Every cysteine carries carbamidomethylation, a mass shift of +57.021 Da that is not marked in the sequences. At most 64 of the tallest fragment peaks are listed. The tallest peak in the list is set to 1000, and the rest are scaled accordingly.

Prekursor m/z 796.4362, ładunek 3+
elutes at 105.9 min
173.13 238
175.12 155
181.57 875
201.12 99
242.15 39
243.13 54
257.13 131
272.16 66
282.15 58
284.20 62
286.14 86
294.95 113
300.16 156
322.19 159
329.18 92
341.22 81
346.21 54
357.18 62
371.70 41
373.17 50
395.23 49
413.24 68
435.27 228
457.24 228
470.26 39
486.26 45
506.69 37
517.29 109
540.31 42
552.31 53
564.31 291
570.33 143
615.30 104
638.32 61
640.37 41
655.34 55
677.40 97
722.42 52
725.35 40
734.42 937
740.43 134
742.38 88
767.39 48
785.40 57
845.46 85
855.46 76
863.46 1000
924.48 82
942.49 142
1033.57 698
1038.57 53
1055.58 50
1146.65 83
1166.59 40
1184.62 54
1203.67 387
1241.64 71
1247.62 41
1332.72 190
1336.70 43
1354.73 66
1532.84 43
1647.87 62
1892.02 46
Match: TVQQIK(ac)DSLEGLK(ac)EGLELFR
Certainty: probable, 90%
Calculated mass: 2386.2744 Da; Share of listed intensity explained: 80%; Bonds covered: 18 of 19; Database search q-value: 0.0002; Protein match: RNA polymerase-associated protein CTR9 (CTR9, P89105); Location: 842-861; Neutral mass: 2386.287 Da; Order not shown by the fragments: T1-V2
Interpreted peaks: a2 (173.13), y1 (175.12), b2 (201.12), int QI (242.15), int LE (243.13), int QQ (257.13), int K(ac)E-CO (272.16), int K(ac)E-H2O (282.15), int IK(ac) (284.20), int K(ac)D (286.14), int K(ac)E (300.16), y2 (322.19), b3 (329.18), int GLK(ac) (341.22), int K(ac)EG (357.18), int K(ac)DS (373.17), int LK(ac)E-H2O (395.23), int LK(ac)E (413.24), y3 (435.27), b4 (457.24), int EGLK(ac) (470.26), int IK(ac)DS (486.26), y8++ (517.29), int QQIK(ac) (540.31), b5-H2O (552.31), y4 (564.31), b5 (570.33), y5 (677.40), b6-H2O (722.42), y6 (734.42), b6 (740.43), y7-H2O (845.46), b7 (855.46), y7 (863.46), b8-H2O (924.48), b8 (942.49), y8 (1033.57), b9 (1055.58), y9 (1146.65), b10 (1184.62), y10 (1203.67), b11 (1241.64), y11 (1332.72), b12-H2O (1336.70), b12 (1354.73), y13 (1532.84), y14 (1647.87)

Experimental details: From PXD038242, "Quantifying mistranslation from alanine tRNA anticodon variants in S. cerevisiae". Sample origin: Saccharomyces cerevisiae. Sample conditions: material: cells; medium: medium lacking leucine and uracil. Cleavage enzyme: trypsin. Measured on Orbitrap Eclipse (HCD).